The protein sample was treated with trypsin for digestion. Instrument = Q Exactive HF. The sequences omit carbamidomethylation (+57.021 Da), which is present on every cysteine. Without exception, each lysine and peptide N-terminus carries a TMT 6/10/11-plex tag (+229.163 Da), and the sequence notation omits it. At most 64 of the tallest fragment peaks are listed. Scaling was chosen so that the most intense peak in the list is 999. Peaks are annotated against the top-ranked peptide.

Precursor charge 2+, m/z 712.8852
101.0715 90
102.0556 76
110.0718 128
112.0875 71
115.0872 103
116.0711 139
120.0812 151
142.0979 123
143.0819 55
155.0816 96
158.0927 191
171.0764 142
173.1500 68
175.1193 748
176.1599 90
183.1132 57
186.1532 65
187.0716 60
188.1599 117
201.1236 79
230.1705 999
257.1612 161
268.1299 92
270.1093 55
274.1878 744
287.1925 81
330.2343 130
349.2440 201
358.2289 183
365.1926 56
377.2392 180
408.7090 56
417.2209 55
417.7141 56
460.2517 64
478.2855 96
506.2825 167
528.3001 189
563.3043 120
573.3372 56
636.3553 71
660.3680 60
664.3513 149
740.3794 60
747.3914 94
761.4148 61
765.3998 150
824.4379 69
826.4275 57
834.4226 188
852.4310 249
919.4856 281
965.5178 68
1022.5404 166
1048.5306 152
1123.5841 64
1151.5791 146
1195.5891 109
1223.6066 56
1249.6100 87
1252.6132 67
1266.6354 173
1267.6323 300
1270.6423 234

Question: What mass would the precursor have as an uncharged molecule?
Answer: Taking the proton mass 1.00728 off the m/z and then multiplying by 2 gives 1423.756 Da.

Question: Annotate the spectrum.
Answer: 175.1193 = y1+ +R, 274.1878 = y2+ +V, 460.2517 = y4+ +GE, 573.3372 = y5+ +L, 660.3680 = y6+ +S, 761.4148 = y7+ +T, 919.4856 = y9+ +GT, 1048.5306 = y10+ +E, 377.2392 = b1+ +F, 506.2825 = b2+ +E, 563.3043 = b3+ +G, 664.3513 = b4+ +T, 765.3998 = b5+ +T, 852.4310 = b6+ +S, 965.5178 = b7+ +L, 1022.5404 = b8+ +G, 1151.5791 = b9+ +E, 158.0927 = y1-NH3+, 257.1612 = y2-NH3+, 747.3914 = b5-H2O+, 834.4226 = b6-H2O+, 349.2440 = a1+, 478.2855 = a2+, 636.3553 = a4+, 824.4379 = a6+, 1123.5841 = a9+, 183.1132 = internal SL-H2O, 187.0716 = internal EG, 201.1236 = internal SL, 102.0556 = immonium E, 112.0875 = immonium R-NH3, 120.0812 = immonium F, 230.1705 = intact tag

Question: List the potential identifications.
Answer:
* FEGTTSLGEVR: 0.99